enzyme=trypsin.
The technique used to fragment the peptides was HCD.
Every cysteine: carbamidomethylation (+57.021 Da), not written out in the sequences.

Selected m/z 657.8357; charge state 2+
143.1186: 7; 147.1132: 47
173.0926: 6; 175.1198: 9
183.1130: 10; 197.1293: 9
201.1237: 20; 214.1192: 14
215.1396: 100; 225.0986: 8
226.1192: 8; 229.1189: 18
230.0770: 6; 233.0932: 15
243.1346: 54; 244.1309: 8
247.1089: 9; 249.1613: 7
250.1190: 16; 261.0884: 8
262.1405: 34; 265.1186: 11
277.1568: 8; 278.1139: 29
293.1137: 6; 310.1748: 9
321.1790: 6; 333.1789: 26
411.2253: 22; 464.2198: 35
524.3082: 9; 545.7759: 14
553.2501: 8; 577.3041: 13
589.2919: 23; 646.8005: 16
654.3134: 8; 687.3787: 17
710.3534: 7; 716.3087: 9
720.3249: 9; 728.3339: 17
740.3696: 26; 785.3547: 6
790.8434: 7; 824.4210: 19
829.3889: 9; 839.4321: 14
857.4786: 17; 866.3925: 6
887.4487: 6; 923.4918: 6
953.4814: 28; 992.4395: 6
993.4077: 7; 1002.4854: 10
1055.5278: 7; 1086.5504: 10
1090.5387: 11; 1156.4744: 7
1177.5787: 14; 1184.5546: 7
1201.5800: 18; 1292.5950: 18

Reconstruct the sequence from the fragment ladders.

The 2+ precursor ion, m/z 657.8357, has neutral mass 1313.657 Da.

y ions read from the C-terminal end; the starting point is water plus a proton (19.018):
y1 147.1132: +128.0954 = K
y2 310.1748: +163.0616 = Y
y3 411.2253: +101.0505 = T
y4 524.3082: +113.0829 = L/I
y5 687.3787: +163.0705 = Y
y7 857.4786: +170.0999 = a gap that could be A + V, or G + L/I
y9 1086.5504: +229.0718 = a gap that could be D + N
y10 1201.5800: +115.0296 = D
Gap from the last y ion to MH+: 113.08 = L/I

Putting the steps together: LD(229.0718 Da)(170.0999 Da)YLTYK. This is not a full sequence. Each L may be isoleucine.

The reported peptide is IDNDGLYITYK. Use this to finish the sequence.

229.0718: ND, 229.070 by calculation
170.0999: GL, 170.106 by calculation
Total: 1313.650 Da calculated, 1313.657 Da from the precursor.

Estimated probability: 99%
Matched peaks: {"147.1132": "y1", "201.1237": "a2", "229.1189": "b2", "310.1748": "y2", "411.2253": "y3", "524.3082": "y4", "687.3787": "y5", "857.4786": "y7", "1086.5504": "y9", "1184.5546": "y10-NH3", "1201.5800": "y10"}
Likely interfering peptide: LEYNYNSHNVYIMADK (3+, m/z 658.64): b2 243.1346, y2 262.1405, y3 333.1789, y4 464.2198, y5 577.3041, y6 740.3696, y7 839.4321, y8 953.4814, y9 1090.5387